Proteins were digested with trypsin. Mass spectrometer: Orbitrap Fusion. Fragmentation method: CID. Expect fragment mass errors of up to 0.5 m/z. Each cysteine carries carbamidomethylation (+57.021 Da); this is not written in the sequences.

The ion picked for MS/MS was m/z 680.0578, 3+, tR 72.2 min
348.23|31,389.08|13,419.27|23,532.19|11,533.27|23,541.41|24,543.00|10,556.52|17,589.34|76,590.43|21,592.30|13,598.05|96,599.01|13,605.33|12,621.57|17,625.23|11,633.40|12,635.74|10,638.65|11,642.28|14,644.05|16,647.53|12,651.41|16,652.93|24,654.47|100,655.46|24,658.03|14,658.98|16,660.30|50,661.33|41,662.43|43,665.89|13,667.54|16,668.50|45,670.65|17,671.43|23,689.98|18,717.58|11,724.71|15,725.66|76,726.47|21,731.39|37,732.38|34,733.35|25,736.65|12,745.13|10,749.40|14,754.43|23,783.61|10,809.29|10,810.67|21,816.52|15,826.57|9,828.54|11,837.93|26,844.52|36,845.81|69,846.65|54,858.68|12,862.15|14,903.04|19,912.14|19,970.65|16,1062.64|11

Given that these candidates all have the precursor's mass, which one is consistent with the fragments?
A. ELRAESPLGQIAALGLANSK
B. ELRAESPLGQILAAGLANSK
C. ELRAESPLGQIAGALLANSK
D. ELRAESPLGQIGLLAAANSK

Best fit: B
How many b and y ions match? 16 for A, 18 for B, 13 for C and 11 for D.

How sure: very high, 99%
What each peak is:
- y3, 348.23
- y4, 419.27
- y6, 589.34
- y7, 660.30
- y8, 731.39
- y9, 844.52
- b10++, 541.41
- b11++, 598.05
- b12++, 654.47
- b13++, 689.98
- b14++, 725.66
- b16++, 810.67
- b17++, 845.81
- b18++, 903.04
- y6 isotope, 590.43